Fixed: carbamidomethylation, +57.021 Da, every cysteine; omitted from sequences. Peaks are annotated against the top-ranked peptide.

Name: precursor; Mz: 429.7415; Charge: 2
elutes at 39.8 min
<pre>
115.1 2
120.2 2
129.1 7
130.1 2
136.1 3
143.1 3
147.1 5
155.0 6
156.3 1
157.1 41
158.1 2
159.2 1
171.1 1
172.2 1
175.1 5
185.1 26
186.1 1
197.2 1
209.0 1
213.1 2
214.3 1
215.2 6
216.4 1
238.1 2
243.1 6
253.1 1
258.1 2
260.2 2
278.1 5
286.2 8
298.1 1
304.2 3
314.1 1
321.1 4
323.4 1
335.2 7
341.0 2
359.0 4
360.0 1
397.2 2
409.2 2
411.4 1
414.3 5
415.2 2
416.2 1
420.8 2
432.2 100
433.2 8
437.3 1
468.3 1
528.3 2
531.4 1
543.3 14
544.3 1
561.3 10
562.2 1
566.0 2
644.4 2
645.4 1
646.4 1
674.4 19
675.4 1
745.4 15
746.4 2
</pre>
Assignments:
y(1) 147.1
y(2) 278.1
y(3) 335.2
y(4) 432.2
y(5) 561.3
y(6) 674.4
y(7) 745.4
b(2) 185.1
y(1)-H2O 129.1
y(4)-H2O 414.3
y(5)-H2O 543.3
a(2) 157.1
y(4) isotope 433.2
y(5) isotope 562.2
y(6) isotope 675.4
y(7) isotope 746.4
Leading candidate: LAIEPGMK
Confidence in the match: 99%
Modified residues: none; Elemental formula: C38H67N9O11S; Precursor error: +0.4 ppm; Order taken from the database: none

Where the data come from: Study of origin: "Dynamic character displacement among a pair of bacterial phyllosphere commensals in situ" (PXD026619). Species listed for the study: Rhizobium sp. Leaf68 and Sphingomonas sp. Leaf257. Proteins were subjected to digestion with trypsin. MS2 spectra: HCD, acquired on Orbitrap Fusion. Low-resolution MS/MS; allow 0.5 m/z on fragment masses.